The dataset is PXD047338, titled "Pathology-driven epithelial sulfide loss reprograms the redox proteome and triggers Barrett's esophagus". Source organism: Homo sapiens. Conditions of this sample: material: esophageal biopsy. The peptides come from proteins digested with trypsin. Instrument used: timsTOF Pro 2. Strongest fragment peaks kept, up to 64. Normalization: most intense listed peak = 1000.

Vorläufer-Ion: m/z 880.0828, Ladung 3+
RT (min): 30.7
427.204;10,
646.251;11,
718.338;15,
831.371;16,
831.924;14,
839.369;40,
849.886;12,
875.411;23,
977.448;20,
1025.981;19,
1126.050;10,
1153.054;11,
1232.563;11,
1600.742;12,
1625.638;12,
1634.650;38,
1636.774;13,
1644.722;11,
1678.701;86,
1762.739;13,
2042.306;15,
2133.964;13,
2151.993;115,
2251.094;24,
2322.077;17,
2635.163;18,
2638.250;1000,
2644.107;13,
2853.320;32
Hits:
- TSQAVTGGHTQIQAGSHTETVEQDR (good)
Calculated monoisotopic mass: 2637.2379 Da
Error: -4.3 ppm
Matched intensity: 75%
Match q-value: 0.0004
Neutral mass: 2637.227 Da
Cleavage: one end was not made by the enzyme
Peak annotations:
- 2638.25: precursor
- 2151.99: y20
- 2251.09: y21
- 977.45: y8
- 1025.98: y19++
- 2322.08: y22
- 2133.96: y20-H2O
- 1232.56: b24++
- 1153.05: y22-NH3++
- 1126.05: y21++